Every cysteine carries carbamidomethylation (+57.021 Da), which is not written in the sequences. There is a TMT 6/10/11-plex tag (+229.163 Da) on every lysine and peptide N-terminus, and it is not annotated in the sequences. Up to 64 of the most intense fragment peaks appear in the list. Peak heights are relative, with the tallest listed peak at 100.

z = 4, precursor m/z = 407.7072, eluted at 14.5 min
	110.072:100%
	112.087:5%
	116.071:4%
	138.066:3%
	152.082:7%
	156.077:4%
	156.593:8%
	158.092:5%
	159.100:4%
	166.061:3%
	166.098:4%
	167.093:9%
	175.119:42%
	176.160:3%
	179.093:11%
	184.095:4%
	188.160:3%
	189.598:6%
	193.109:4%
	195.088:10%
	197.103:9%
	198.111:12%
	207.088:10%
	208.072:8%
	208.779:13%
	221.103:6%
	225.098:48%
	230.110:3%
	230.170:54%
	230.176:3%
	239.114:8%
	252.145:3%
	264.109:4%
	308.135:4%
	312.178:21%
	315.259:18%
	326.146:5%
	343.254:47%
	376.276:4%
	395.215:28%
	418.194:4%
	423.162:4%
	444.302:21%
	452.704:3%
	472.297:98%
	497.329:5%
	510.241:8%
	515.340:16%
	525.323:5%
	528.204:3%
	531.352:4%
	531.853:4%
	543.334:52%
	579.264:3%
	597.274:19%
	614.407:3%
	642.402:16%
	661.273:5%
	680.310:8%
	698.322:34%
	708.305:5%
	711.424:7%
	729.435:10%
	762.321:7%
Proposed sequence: LEAVSHTSDM(ox)HR (prob. 0.99)
Modified residues: oxidation on M10
Molecular formula: C64[13C]4H111N20[15N]O23S
Mass error: +0.6 ppm
Explained intensity: 82%
Cleavages seen: 10 of 11
Species: Homo sapiens
Residues the ladder does not order: S8-D9
Explained peaks:
mz,ion
110.072,imm(H)
112.087,imm(R-NH3)
156.593,y2++
158.092,y1-NH3
175.119,y1
197.103,internal SH-CO
198.111,y3-CH4SO++
207.088,internal SH-H2O
221.103,internal HT-H2O
225.098,internal SH
230.110,y3++
230.170,cleaved tag
239.114,internal HT
308.135,internal SHT-H2O
312.178,y2
315.259,a1
326.146,internal SHT
343.254,b1
395.215,y3-CH4SO
444.302,a2
472.297,b2
510.241,y4-CH4SO
515.340,a3
525.323,b3-H2O
543.334,b3
597.274,y5-CH4SO
614.407,a4
642.402,b4
661.273,y5
698.322,y6-CH4SO
711.424,b5-H2O
729.435,b5
762.321,y6

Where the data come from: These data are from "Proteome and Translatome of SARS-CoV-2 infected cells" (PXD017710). Sample source (organism): Homo sapiens. Human cells were infected with SARS-CoV-2 and their proteome and translatome were profiled at 2, 6, 10 and 24 hours after infection. Samples were multiplexed with TMT labelling, with a bridge channel of control sample, and the pooled multiplex was fractionated by high-pH reversed-phase chromatography. The sample: run type: fraction series; material: cells; fraction: 7. Digested with trypsin. Spectra were recorded on Q Exactive HF using HCD fragmentation.